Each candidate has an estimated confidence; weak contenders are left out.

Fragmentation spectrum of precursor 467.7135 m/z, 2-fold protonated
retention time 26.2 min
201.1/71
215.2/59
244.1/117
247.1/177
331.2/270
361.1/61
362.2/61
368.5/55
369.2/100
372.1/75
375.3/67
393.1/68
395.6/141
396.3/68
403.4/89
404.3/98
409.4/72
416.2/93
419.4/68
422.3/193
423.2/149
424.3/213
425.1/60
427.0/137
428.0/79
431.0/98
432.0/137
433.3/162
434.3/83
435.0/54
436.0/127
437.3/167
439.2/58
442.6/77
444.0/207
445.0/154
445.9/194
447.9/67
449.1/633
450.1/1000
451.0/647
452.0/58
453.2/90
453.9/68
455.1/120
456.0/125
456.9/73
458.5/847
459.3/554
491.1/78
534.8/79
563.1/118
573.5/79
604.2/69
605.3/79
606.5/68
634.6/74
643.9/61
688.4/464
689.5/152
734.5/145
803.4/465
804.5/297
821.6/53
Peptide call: MDDEISPK [0.99]
Modifications: none
Formula: C38H63N9O16S
Calculated monoisotopic mass: 933.4113 Da
Mass error: +1.2 ppm
Backbone bonds with an ion: 6 of 7
Protein: Putative negative regulator of RcsB-dependent stress response (SAMN02745229_03738, A0A1M6EJB8)
Protein positions: 313-320
Species: Butyrivibrio fibrisolvens
Precursor neutral mass: 933.412 Da
Order taken from the database: P7-K8
Matched peaks:
y2	244.1
b2	247.1
y3	331.2
b3	362.2
p-H2O++	458.5
b4	491.1
y5	573.5
b5	604.2
y6	688.4
y6 isotope	689.5
y7	803.4
y7 isotope	804.5

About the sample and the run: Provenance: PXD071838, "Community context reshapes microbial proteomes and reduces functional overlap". Peptides were generated by digestion with trypsin. Fragmentation mode: CID. MS2 resolution: low (0.5 m/z tolerance).